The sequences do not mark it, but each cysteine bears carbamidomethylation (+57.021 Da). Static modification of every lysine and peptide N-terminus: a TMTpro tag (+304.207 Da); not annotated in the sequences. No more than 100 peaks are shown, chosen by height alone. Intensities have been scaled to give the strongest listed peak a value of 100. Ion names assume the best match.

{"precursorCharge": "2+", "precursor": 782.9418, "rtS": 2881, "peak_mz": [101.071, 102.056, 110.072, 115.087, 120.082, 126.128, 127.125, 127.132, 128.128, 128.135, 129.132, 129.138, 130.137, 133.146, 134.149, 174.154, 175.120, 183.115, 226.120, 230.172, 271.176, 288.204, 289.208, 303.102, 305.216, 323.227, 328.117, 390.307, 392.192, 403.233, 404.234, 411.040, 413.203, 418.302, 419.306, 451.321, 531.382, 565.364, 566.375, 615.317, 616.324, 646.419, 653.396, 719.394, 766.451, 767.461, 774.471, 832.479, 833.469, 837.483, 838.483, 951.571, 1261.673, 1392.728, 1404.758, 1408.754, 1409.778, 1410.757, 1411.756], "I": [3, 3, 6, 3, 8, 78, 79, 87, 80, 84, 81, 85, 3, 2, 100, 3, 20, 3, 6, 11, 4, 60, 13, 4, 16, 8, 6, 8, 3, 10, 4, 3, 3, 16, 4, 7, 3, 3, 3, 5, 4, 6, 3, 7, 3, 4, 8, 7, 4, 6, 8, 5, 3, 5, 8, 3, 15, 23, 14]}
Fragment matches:
  120.08 imm(F)
  126.13 reporter ion
  127.13 reporter ion
  127.13 reporter ion
  128.13 reporter ion
  128.14 reporter ion
  129.13 reporter ion
  129.14 reporter ion
  130.14 reporter ion
  133.15 reporter ion
  134.15 reporter ion
  175.12 y1
  271.18 y2-NH3
  288.20 y2
  289.21 y2 isotope
  305.22 tag ion
  328.12 internal-PDD
  390.31 a1
  403.23 y3
  404.23 y3 isotope
  418.30 b1
  419.31 b1 isotope
  565.36 b2
  615.32 y5
  616.32 y5 isotope
  766.45 b4
  837.48 b5
Putative peptide: IFSNALPDDLR (0.99)
Formula: C64[13C]7H114N16[15N]2O21
Calculated mass: 1563.8581 Da
Explained intensity: 82%
Backbone bonds with an ion: 8 of 10
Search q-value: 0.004
From protein: Nuclear receptor-binding protein 2 (Nrbp2, Q91V36)
Residues: 196-206
Organism: Mus musculus
Observed mass: 1563.869 Da
Order not fixed by the main ion series: S3-N4, P7-D8

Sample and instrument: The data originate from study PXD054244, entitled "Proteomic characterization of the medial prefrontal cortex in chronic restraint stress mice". Sampled organism(s): Mus musculus. Chronic restraint stress was used to model depression in mice, and proteins of the medial prefrontal cortex were compared between stressed and control mice by TMT-labelled quantitative proteomics. Differential proteins were analysed for functional enrichment, pointing to synaptic function, autophagy and Wnt2b/beta-catenin signalling. Recorded for this sample: material: medial prefrontal cortex. Protease for the digest: trypsin. Instrument for these spectra: Orbitrap Fusion Lumos.